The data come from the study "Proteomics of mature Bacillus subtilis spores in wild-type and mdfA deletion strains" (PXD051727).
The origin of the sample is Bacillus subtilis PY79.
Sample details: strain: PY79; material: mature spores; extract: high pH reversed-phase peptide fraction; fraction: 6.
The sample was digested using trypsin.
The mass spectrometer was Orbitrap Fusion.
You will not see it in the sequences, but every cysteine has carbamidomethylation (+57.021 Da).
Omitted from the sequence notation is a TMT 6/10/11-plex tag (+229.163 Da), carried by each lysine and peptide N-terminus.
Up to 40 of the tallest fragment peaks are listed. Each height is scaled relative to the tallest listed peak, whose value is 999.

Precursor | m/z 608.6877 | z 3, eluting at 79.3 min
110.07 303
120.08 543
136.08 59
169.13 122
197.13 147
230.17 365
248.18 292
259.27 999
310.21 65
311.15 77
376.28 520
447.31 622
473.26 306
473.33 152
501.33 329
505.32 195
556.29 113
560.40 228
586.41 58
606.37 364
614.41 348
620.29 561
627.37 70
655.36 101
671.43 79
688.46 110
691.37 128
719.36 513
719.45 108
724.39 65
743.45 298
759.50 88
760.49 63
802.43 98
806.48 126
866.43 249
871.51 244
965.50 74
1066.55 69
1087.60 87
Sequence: TGLIEQFSLTEK
P(correct): 0.99
Elemental formula: C77[13C]8H140N16[15N]2O25
Calculated monoisotopic mass: 1823.0446 Da
Error: -1.8 ppm
Share of listed intensity explained: 40%
Backbone bonds with an ion: 9 of 11
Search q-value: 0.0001
From protein: DNA gyrase subunit A (gyrA, P05653)
Protein's organism: Bacillus subtilis
Measured neutral mass: 1823.041 Da
What each peak is:
- 120.08: immonium F
- 230.17: intact tag
- 376.28: y1
- 473.33: a3
- 501.33: b3
- 505.32: y2
- 586.41: a4
- 606.37: y3
- 614.41: b4
- 719.45: y4
- 743.45: b5
- 806.48: y5
- 871.51: b6
- 1087.60: b8-H2O